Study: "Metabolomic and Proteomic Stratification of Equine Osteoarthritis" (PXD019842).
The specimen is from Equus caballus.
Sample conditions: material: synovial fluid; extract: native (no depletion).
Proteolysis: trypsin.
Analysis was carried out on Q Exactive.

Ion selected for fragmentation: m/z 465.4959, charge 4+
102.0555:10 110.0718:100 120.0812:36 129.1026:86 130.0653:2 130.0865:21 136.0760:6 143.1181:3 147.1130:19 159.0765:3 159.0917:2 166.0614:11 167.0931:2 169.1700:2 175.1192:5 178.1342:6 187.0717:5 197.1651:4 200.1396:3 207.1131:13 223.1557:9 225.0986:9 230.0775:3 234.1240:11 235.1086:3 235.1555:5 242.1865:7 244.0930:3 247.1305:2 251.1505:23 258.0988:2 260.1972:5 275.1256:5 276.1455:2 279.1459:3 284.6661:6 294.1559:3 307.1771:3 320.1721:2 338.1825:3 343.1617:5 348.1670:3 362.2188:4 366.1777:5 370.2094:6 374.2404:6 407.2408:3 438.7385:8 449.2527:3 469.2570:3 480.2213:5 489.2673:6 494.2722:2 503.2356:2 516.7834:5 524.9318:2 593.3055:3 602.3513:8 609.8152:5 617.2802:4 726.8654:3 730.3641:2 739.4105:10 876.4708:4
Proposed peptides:
#1 (cam)-VLHSFGEGVHHLDNLK [uncertain]
#2 VLH(cam)SFGEGVHHLDNLK [outside chance]
Observed mass: 1857.954 Da
Annotation, taking the likeliest candidate: 147.1130 [y(1)] | 260.1972 [y(2)] | 374.2404 [y(3)] | 489.2673 [y(4)] | 602.3513 [y(5)] | 739.4105 [y(6)] | 370.2094 [y(6)++] | 876.4708 [y(7)] | 438.7385 [y(7)++] | 516.7834 [y(9)++] | 609.8152 [y(11)++] | 726.8654 [y(13)++] | 407.2408 [b(3)] | 494.2722 [b(4)] | 130.0865 [y(1)-NH3] | 129.1026 [a(1)] | 242.1865 [a(2)] | 159.0765 [internal GE-CO] | 187.0717 [internal GE] | 207.1131 [internal SF-CO] | 223.1557 [internal LH-CO] | 225.0986 [internal HS] | 230.0775 [internal DN] | 235.1086 [internal SF] | 244.0930 [internal GEG] | 247.1305 [internal HH-CO] | 251.1505 [internal LH] | 275.1256 [internal HH] | 294.1559 [internal GVH] | 320.1721 [internal LHS-H2O] | 338.1825 [internal LHS] | 343.1617 [internal LDN] | 366.1777 [internal HLD] | 480.2213 [internal HLDN] | 503.2356 [internal HHLD] | 102.0555 [Imm-E] | 110.0718 [Imm-H] | 120.0812 [Imm-F]